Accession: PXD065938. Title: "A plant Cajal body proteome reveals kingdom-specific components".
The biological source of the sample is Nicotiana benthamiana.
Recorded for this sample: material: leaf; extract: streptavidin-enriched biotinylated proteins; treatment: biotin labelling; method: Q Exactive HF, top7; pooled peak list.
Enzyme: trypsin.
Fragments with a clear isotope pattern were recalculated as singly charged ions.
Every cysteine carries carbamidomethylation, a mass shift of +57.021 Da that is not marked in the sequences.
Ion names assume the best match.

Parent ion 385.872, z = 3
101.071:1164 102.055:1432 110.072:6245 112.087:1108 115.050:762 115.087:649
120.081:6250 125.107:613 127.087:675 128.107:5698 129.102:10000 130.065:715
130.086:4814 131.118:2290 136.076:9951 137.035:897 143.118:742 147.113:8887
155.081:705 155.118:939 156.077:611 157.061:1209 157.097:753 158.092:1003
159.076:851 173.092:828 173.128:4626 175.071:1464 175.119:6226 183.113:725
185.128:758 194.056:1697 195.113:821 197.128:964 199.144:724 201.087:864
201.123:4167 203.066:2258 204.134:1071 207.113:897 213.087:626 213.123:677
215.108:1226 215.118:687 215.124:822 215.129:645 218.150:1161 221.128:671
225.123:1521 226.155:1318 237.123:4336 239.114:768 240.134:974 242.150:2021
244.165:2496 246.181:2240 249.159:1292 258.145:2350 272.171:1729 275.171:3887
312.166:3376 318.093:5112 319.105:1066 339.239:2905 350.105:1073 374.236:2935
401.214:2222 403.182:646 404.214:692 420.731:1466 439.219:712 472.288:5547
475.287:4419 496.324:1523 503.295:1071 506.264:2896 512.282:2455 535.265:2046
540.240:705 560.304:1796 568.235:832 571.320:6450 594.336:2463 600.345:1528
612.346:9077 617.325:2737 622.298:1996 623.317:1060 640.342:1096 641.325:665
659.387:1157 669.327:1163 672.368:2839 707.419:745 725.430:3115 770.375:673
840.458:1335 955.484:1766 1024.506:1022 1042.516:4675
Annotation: 147.113 -> y1, 218.150 -> y2, 275.171 -> y3, 374.236 -> y4, 475.287 -> y5, 612.346 -> y6, 725.430 -> y7, 840.458 -> y8, 420.731 -> y8^2, 955.484 -> y9, 1042.516 -> y10, 201.123 -> b2, 129.102 -> y1-18, 130.086 -> y1-17, 258.145 -> y3-17, 594.336 -> y6-18, 707.419 -> y7-18, 1024.506 -> y10-18, 183.113 -> b2-18, 173.128 -> a2, 318.093 -> internal SDD, 110.072 -> imm H
Sequence: LSDDIHTVGAK, 99%
PTMs: none
Formula: C49H82N14O18
Intensity explained: 39%
Backbone bonds with an ion: 10 of 10
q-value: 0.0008
Precursor neutral mass: 1154.594 Da
Order not shown by the fragments: none